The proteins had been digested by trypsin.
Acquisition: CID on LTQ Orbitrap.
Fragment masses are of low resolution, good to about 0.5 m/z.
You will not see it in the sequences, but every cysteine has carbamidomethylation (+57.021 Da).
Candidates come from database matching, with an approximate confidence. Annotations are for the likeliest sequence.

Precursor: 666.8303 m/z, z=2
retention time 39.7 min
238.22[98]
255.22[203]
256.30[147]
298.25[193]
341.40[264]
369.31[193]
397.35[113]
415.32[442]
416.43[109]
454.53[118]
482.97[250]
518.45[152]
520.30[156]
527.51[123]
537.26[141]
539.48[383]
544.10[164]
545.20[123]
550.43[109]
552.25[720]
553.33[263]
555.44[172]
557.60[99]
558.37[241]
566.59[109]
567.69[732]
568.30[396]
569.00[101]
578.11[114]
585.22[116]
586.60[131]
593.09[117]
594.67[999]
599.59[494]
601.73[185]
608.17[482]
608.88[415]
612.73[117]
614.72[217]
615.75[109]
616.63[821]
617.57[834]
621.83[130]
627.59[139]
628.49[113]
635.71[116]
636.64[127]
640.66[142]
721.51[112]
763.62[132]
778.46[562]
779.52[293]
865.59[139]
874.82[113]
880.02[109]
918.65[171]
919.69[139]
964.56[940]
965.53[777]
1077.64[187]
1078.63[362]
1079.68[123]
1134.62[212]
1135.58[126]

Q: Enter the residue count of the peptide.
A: Peptide length = 11 residues.

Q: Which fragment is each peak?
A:
* 238.22 = b3-H2O
* 255.22 = y2
* 369.31 = b4
* 415.32 = y3
* 416.43 = y3 iso1
* 482.97 = y7^2
* 537.26 = b5-H2O
* 539.48 = y8^2
* 552.25 = y4
* 553.33 = y4 iso1
* 555.44 = b5
* 616.63 = y10^2
* 778.46 = y6
* 779.52 = y6 iso1
* 918.65 = b8
* 964.56 = y7
* 1077.64 = y8
* 1078.63 = b9
* 1079.68 = b9 iso1
* 1134.62 = y9
* 1135.58 = y9 iso1

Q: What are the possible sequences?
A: TPGIWLLHCHV
Posterior probability: 0.99
Other possibilities: -

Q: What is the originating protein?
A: Ceruloplasmin (CP, P00450), residues 1032 to 1042.

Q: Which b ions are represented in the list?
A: b4, b5, b8 and b9.

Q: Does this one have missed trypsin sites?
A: None present.